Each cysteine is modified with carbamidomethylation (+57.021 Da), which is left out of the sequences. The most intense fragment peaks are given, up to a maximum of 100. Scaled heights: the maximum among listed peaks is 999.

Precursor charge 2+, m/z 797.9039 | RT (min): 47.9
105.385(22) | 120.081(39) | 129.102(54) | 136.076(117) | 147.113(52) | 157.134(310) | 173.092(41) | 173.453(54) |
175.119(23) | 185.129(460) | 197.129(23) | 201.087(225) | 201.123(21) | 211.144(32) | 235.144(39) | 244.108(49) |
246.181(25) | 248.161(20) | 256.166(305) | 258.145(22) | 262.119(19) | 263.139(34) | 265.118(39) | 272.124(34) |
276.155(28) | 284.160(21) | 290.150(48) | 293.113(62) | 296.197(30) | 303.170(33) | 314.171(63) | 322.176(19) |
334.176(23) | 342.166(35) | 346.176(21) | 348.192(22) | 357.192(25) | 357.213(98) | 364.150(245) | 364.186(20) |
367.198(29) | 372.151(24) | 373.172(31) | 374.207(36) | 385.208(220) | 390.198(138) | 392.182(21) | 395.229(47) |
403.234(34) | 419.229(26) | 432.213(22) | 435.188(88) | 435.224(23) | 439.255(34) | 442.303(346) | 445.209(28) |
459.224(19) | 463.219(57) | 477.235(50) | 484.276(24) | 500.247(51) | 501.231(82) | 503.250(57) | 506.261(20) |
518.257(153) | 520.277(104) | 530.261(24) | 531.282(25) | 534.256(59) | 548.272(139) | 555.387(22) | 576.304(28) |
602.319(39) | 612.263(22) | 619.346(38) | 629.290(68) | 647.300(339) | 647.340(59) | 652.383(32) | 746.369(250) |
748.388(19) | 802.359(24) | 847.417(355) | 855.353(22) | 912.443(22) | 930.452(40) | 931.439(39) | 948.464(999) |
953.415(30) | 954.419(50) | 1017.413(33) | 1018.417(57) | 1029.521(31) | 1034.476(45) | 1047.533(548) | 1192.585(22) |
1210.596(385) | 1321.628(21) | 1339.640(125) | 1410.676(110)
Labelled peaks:
129.102  y1-H2O
136.076  imm Y
147.113  y1
157.134  a2
173.092  internal AE-CO
185.129  b2
201.087  internal AE
201.123  internal VT
235.144  internal YV-CO
256.166  b3
258.145  y2-H2O
263.139  internal YV
265.118  internal EY-CO
276.155  y2
293.113  internal EY
314.171  internal LAE
346.176  internal YVT-H2O
357.213  a4
364.150  internal AEY
364.186  internal YVT
367.198  b4-H2O
372.151  internal EQN
373.172  y3-NH3
385.208  b4
390.198  y3
392.182  internal EYV
463.219  internal AEYV
477.235  internal LAEY
500.247  y4-H2O
501.231  y4-NH3
518.257  y4
520.277  a5
530.261  b5-H2O
548.272  b5
619.346  a6
629.290  y5-H2O
647.300  y5
647.340  b6
746.369  y6
748.388  b7
847.417  y7
930.452  y8-H2O
931.439  y8-NH3
948.464  y8
1029.521  y9-H2O
1047.533  y9
1192.585  y10-H2O
1210.596  y10
1321.628  y11-H2O
1339.640  y11
1410.676  y12
ID: ALAEYVTTVEQNEK 0.99
Theoretical neutral mass: 1593.7886 Da; Error: +2.9 ppm; Bond coverage: 12 of 13; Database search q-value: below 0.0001; From protein: Signal transduction histidine-protein kinase (SMUL_2736, A0AA86AQQ3); Position in protein: 118-131; Measured neutral mass: 1593.793 Da

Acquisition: Organisms in this study: Sulfurospirillum multivorans and Sulfurospirillum cavolei NBRC 109482. The peptides come from proteins digested with trypsin. Which instrument and fragmentation? Orbitrap Fusion and HCD.